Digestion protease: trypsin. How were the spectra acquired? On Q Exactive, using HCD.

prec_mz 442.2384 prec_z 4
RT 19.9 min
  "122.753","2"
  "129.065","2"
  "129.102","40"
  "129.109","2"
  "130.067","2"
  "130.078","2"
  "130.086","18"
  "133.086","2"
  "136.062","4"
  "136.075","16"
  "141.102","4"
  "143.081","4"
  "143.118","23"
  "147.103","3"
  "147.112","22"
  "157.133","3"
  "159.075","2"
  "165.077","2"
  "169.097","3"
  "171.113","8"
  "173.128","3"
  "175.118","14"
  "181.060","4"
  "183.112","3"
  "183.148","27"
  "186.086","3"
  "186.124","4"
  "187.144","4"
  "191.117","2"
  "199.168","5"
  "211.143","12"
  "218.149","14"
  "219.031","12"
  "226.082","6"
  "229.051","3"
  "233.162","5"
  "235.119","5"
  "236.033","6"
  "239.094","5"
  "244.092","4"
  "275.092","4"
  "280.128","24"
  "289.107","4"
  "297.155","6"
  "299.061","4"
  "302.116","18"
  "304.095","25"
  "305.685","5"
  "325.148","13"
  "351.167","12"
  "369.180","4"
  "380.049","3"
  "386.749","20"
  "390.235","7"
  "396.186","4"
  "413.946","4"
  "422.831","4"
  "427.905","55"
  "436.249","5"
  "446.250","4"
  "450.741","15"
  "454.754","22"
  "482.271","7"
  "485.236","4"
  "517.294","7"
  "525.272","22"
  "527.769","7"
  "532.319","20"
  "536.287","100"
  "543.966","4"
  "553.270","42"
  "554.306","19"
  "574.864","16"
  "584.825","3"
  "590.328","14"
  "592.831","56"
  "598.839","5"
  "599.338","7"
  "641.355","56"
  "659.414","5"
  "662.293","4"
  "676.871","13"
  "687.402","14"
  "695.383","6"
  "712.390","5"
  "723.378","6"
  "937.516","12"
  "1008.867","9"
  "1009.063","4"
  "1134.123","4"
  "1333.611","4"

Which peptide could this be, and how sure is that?
ENVAAPLYEHTRLPR
Estimated probability: 99%

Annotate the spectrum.
- y1, 175.118
- y6 2+, 390.235
- y7 2+, 454.754
- y8 2+, 536.287
- y9 2+, 592.831
- y10 2+, 641.355
- y10 3+, 427.905
- y11 2+, 676.871
- y12 2+, 712.390
- b2, 244.092
- b5, 485.236
- y8-NH3 2+, 527.769
- b2-H2O, 226.082
- b3-H2O, 325.148
- b4-H2O, 396.186
- Imm-Y, 136.075